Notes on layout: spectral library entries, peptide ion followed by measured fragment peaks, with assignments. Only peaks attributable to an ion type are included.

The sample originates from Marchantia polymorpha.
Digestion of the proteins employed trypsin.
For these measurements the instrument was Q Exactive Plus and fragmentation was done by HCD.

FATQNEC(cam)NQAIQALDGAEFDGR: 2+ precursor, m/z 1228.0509
120.081 = 9% [immonium F]
175.119 = 13% [y(1)]
191.119 = 4% [a(2)]
219.114 = 13% [b(2)]
230.113 = 15% [internal TQ]
232.140 = 72% [y(2)]
244.092 = 4% [internal NE]
302.151 = 7% [b(3)-18]
320.161 = 4% [b(3)]
344.157 = 5% [internal TQN]
347.167 = 25% [y(3)]
430.210 = 5% [b(4)-18]
448.222 = 4% [b(4)]
494.236 = 36% [y(4)]
544.243 = 8% [b(5)-18]
545.239 = 11% [b(5)-17]
562.272 = 9% [b(5)]
623.277 = 35% [y(5)]
673.294 = 7% [b(6)-18]
674.283 = 12% [b(6)-17]
691.306 = 11% [b(6)]
694.319 = 10% [y(6)]
751.334 = 100% [y(7)]
834.307 = 4% [b(7)-17]
866.362 = 77% [y(8)]
965.373 = 7% [b(8)]
979.446 = 61% [y(9)]
1032.472 = 4% [y(10)-18]
1050.483 = 81% [y(10)]
1075.442 = 5% [b(9)-18]
1076.417 = 17% [b(9)-17]
1093.445 = 13% [b(9)]
1147.456 = 21% [b(10)-17]
1160.530 = 14% [y(11)-18]
1161.514 = 33% [y(11)-17]
1164.474 = 14% [b(10)]
1178.542 = 98% [y(11)]
1219.546 = 5% [parent-17^2]
1259.542 = 6% [b(11)-18]
1260.526 = 11% [b(11)-17]
1277.561 = 9% [b(11)]
1291.622 = 53% [y(12)]
1362.660 = 41% [y(13)]
1388.573 = 5% [b(12)-17]
1473.704 = 7% [y(14)-17]
1490.736 = 15% [y(14)]
1604.749 = 18% [y(15)]
1747.767 = 6% [y(16)-17]
1764.789 = 21% [y(16)]
2007.894 = 8% [y(18)]
Conf.: high

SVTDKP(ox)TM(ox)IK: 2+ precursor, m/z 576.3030
104.053 = 2% [immonium M]
129.102 = 40% [y(1)-18]
130.086 = 11% [y(1)-17]
147.113 = 22% [y(1)]
159.113 = 100% [a(2)]
187.107 = 42% [b(2)]
260.197 = 7% [y(2)]
288.155 = 6% [b(3)]
327.166 = 5% [internal TDK-18]
345.175 = 7% [internal TDK]
385.171 = 4% [b(4)-18]
403.182 = 6% [b(4)]
474.250 = 2% [y(8)-18^2]
483.251 = 4% [y(8)^2]
508.280 = 2% [y(4)]
531.276 = 3% [b(5)]
567.297 = 5% [parent-18^2]
603.314 = 3% [y(5)-18]
621.326 = 2% [y(5)]
749.416 = 4% [y(6)]
947.480 = 3% [y(8)-18]
965.495 = 9% [y(8)]
Conf.: fairly high

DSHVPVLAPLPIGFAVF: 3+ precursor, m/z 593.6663
110.071 = 3% [immonium H]
120.081 = 100% [immonium F]
143.117 = 5% [internal IG-28]
166.086 = 83% [y(1)]
169.096 = 2% [internal AP]
169.132 = 3% [internal VP-28]
171.112 = 5% [internal IG]
183.149 = 30% [internal PL-28]
197.128 = 4% [internal VP]
205.096 = 4% [internal GF]
211.144 = 19% [internal PL]
237.133 = 3% [internal HV]
265.154 = 14% [y(2)]
268.164 = 30% [internal PIG]
276.133 = 6% [internal GFA]
282.180 = 2% [internal LAP]
308.195 = 2% [internal PLP]
310.211 = 4% [internal PVL]
322.113 = 3% [b(3)-18]
340.124 = 18% [b(3)]
374.701 = 3% [b(7)^2]
375.201 = 4% [internal GFAV]
381.248 = 4% [internal PVLA]
410.222 = 6% [b(8)^2]
411.198 = 4% [a(4)]
415.232 = 11% [internal PIGF]
421.279 = 4% [internal PLPI]
439.193 = 38% [b(4)]
458.745 = 8% [b(9)^2]
478.301 = 7% [internal PVLAP]
486.269 = 17% [internal PIGFA]
515.290 = 8% [b(10)^2]
536.241 = 3% [b(5)]
563.816 = 9% [b(11)^2]
585.341 = 8% [internal PIGFAV]
591.385 = 5% [internal PVLAPL]
607.316 = 2% [a(6)]
625.371 = 7% [internal PLPIGF]
635.312 = 16% [b(6)]
648.865 = 7% [b(13)^2]
722.395 = 3% [b(14)^2]
748.395 = 16% [b(7)]
750.405 = 6% [y(7)]
791.439 = 2% [a(8)]
819.432 = 38% [b(8)]
1001.574 = 2% [a(10)]
1029.568 = 30% [b(10)]
1296.730 = 7% [b(13)]
Conf.: high